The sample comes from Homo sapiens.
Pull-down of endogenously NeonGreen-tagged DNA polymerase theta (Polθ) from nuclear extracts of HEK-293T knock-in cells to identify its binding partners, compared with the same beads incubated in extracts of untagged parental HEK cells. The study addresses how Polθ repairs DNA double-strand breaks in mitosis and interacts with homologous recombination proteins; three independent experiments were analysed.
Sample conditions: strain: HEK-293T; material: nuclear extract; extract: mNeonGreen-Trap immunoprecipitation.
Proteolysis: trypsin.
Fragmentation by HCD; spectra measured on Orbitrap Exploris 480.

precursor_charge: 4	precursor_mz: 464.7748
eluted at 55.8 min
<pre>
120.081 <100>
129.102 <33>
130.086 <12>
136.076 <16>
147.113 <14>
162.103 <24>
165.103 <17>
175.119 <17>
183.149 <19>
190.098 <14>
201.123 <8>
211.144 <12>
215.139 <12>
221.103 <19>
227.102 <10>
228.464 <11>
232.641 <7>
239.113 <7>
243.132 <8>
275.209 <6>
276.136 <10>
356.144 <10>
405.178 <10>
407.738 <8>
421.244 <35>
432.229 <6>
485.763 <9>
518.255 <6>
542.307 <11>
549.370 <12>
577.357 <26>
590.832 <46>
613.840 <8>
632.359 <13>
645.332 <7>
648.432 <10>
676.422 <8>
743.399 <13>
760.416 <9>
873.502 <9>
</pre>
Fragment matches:
mz,ion
175.12,y1
421.24,y7 2+
485.76,y8 2+
542.31,y9 2+
590.83,y10 2+
232.64,b4 2+
577.36,b5
676.42,b6
648.43,a6
Possible identities:
1. RHLGLVPLEPGGWLRR: good
Mods: none
Precursor error: +0.4 ppm
Bonds covered: 7 of 15
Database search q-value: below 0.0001
Stretches of unproven order: R1-G4, P10-R15